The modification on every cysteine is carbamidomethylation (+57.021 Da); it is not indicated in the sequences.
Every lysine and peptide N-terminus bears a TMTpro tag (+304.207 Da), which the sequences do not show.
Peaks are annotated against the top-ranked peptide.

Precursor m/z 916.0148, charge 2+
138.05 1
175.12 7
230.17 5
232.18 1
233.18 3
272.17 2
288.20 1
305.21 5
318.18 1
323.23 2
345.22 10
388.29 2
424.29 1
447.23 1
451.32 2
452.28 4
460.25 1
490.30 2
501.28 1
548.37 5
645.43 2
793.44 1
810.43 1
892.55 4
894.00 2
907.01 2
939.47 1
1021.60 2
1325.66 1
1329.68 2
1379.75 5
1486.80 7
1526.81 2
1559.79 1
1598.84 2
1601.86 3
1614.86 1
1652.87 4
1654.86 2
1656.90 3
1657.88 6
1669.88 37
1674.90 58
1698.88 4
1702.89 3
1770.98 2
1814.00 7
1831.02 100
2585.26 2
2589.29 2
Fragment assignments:
y1	175.12
tag ion	305.21
y3	345.22
a1	424.29
b1	452.28
y4	460.25
b8^2	793.44
b4	810.43
y5	892.55
prec-H2O^2	907.01
b5	939.47
y6	1021.60
y9	1379.75
b7	1486.80
b9	1656.90
prec	1831.02
Sequences that fit:
1. FTQEEKDVAR (prob. 99%)
Modified residues: only the fixed ones | Formula: C68[13C]14H133N17[15N]4O25 | Monoisotopic mass: 1830.0133 Da | Intensity explained: 47% | Bond coverage: 7 of 9 | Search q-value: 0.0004 | From protein: GTPase IMAP family member 7-like (LOC103064662, A0A9F2WHP0) | Residues: 105-114 | Protein's organism: Python bivittatus | Neutral mass: 1830.015 Da

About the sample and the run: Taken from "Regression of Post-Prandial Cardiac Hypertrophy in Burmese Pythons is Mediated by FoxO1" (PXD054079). Sample from Python bivittatus. Sample details: material: heart ventricle tissue; mixed: pooled feeding timepoints (TMT multiplex). Cleavage enzyme: trypsin. Instrument = Q Exactive HF-X. Charge deconvolution was applied to those fragments whose charge was readable.